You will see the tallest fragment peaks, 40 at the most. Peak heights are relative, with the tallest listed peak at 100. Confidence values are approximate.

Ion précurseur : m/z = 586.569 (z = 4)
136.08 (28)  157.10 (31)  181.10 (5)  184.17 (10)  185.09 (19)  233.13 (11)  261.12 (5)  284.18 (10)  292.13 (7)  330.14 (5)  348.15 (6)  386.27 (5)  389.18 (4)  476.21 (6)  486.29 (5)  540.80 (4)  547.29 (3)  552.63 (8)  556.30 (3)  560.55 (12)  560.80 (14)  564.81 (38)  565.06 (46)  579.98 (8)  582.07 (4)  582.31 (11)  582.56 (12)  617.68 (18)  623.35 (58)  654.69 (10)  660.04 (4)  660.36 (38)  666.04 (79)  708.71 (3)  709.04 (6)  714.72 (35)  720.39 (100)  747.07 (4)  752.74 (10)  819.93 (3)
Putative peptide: SPYQLVLQHSRLRGRQHGPN, probability 0.90
Elemental formula: C101H163N37O28
Theoretical neutral mass: 2342.2468 Da
Intensity explained: 71%
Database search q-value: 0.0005
Source protein: Transforming growth factor-beta-induced protein ig-h3 (TGFBI, Q15582)
Protein positions: 28-47
Ion assignments: Y immonium = 136.08 | a2 = 157.10 | b2 = 185.09 | int. PY-CO = 233.13 | int. PY = 261.12 | int. YQ = 292.13 | b3-H2O = 330.14 | b3 = 348.15 | int. PYQ = 389.18 | b4 = 476.21 | y14+++ = 552.63 | y19++++ = 564.81 | y19++++ isotope = 565.06 | precursor-H2O++++ = 582.07 | precursor-NH3++++ = 582.31 | precursor-NH3++++ isotope = 582.56 | y16+++ = 623.35 | y17+++ = 666.04 | y18+++ = 720.39 | y19+++ = 752.74 | y14-NH3++ = 819.93

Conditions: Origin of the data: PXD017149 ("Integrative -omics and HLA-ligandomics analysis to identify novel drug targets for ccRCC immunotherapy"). Species sampled: Homo sapiens. Sample details: material: tumor tissue; clinical group: clear cell renal cell carcinoma; extract: HLA class II peptides (Tü39 and L243 immunoprecipitation). No protease was added before measurement. The peptide ions were fragmented by HCD; the mass spectrometer was LTQ Orbitrap.